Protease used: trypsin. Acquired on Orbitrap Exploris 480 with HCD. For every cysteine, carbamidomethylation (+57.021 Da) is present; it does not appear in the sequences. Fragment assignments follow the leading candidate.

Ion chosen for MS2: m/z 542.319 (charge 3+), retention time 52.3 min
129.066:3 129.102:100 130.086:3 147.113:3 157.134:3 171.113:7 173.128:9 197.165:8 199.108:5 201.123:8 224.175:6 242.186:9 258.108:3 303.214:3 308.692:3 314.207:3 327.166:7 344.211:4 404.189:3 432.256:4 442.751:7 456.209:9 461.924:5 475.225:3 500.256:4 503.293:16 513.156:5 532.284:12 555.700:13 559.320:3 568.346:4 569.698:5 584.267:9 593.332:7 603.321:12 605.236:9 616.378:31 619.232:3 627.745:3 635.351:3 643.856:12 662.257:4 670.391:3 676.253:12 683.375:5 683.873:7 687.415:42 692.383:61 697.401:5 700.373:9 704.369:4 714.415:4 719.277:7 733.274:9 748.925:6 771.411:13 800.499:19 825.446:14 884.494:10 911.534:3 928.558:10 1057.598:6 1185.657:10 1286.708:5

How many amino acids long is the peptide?
It contains 15 residues.

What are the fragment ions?
y1 +K (147.11), y3 +RE (432.26), y4 +A (503.29), y5 +L (616.38), y5(2+) (308.69), y6 +A (687.42), y6(2+) (344.21), y7 +L (800.50), y8 +Q (928.56), y9 +E (1057.60), y11 +GA (1185.66), y11(2+) (593.33), y12 +T (1286.71), y12(2+) (643.86), y13(2+) +P (692.38), y13(3+) (461.92), y14(2+) +L (748.93), b2 +KL (242.19), b6 (568.35), b8 +EQ (825.45), y1-18 (129.10), y1-17 (130.09), y6-17 (670.39), y8-17 (911.53), y13-18(2+) (683.38), y13-17(2+) (683.87), b2-18 (224.18), GA internal (129.07), PT-28 internal (171.11), PT internal (199.11), EQ internal (258.11), PTGA internal (327.17), PTGAE internal (456.21), PTGAEQ internal (584.27)

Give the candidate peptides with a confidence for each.
#1 KLPTGAEQLALAREK: secure, 99%